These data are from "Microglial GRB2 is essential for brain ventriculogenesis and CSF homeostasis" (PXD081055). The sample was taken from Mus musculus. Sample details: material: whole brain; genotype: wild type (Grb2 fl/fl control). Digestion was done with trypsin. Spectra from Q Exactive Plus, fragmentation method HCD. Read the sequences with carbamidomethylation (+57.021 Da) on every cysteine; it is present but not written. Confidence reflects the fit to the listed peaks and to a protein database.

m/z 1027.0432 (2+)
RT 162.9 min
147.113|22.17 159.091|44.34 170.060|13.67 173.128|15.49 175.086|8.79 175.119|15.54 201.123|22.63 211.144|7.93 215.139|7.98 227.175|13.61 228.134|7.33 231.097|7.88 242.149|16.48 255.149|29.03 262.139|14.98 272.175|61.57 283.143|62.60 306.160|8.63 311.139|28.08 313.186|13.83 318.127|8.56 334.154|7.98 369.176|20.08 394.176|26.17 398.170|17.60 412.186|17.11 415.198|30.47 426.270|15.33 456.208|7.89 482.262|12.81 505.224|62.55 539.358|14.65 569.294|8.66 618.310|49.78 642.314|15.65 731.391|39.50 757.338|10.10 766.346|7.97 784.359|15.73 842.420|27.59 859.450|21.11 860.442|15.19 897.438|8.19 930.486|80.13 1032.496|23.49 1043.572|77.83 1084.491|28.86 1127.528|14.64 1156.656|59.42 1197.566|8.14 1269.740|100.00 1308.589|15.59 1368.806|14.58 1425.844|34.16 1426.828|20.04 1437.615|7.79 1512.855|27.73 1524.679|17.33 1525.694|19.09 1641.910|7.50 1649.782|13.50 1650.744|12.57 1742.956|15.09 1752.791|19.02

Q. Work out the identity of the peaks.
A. 147.113 -> y1 +K | 262.139 -> y2 +D | 505.224 -> y4 +NE | 618.310 -> y5 +L | 731.391 -> y6 +L | 859.450 -> y7 +Q | 930.486 -> y8 +A | 1043.572 -> y9 +L | 1156.656 -> y10 +L | 1269.740 -> y11 +L | 1368.806 -> y12 +V | 1425.844 -> y13 +G | 1512.855 -> y14 +S | 1641.910 -> y15 +E | 1742.956 -> y16 +T | 311.139 -> b2 +FY | 412.186 -> b3 +T | 784.359 -> b7 | 897.438 -> b8 +L | 842.420 -> y7-NH3 | 394.176 -> b3-H2O | 766.346 -> b7-H2O | 283.143 -> a2 | 227.175 -> int(LL) | 228.134 -> int(LN) | 231.097 -> int(TE) | 242.149 -> int(QL) | 313.186 -> int(LAQ) | 318.127 -> int(TES) | 426.270 -> int(LLAQ)

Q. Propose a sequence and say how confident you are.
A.
1. FYTESGVLLLAQLLNEDK (99%)

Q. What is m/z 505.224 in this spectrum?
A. You are looking at y4 at m/z 505.224, which corresponds to the last 4 residues (NEDK), charge 1+.